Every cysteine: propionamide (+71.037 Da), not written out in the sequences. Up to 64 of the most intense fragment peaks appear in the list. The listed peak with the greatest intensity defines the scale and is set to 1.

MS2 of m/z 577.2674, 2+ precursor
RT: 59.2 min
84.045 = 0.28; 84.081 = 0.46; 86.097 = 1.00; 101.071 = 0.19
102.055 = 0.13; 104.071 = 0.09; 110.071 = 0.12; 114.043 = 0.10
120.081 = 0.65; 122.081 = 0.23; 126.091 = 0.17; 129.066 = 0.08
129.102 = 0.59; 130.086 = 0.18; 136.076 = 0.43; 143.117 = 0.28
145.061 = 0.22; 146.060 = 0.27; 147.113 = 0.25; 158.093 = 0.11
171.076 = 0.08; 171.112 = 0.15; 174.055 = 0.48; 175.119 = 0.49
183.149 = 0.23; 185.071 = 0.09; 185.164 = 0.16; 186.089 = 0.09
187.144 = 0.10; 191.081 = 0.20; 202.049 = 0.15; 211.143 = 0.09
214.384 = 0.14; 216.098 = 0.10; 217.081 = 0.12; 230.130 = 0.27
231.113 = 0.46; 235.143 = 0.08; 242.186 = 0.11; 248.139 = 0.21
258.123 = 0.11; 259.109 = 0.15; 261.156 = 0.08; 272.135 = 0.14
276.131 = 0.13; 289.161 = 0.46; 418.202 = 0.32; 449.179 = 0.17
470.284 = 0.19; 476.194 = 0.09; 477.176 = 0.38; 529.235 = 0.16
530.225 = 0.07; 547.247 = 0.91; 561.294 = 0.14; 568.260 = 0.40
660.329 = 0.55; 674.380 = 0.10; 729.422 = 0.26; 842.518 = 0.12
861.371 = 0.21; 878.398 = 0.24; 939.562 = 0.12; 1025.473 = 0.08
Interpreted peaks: 175.119 y1, 289.161 y2, 418.202 y3, 547.247 y4, 660.329 y5, 878.398 y6, 1025.473 y7, 276.131 b2, 158.093 y1-NH3, 272.135 y2-NH3, 529.235 y4-H2O, 530.225 y4-NH3, 861.371 y6-NH3, 258.123 b2-H2O, 259.109 b2-NH3, 476.194 b3-H2O, 477.176 b3-NH3, 101.071 a1, 248.139 a2, 568.260 precursor-H2O++, 84.045 immonium E-H2O, 86.097 immonium L/I, 102.055 immonium E, 120.081 immonium F
Plausible peptides:
#1 QFW[Dioxidation]IEENR [0.90]
Formula: C51H72N14O17
Monoisotopic mass: 1152.5200 Da
Precursor error: +0.2 ppm
Measured neutral mass: 1152.520 Da
Residues the ladder does not order: none

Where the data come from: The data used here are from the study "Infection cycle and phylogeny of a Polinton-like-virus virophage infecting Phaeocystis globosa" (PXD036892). Viral lysates: SDS lysis, SDS-PAGE and in-gel trypsin digestion, 60 min gradient. Cells: SDS lysis, bead beating and sonication, S-Trap in-solution trypsin digestion, 120 min gradient. Nano-LC-MS/MS on Q Exactive Plus or HF, positive mode, data-dependent HCD. Conditions of this sample: method: Q Exactive HF. Digest: trypsin. The experiment used HCD for fragmentation.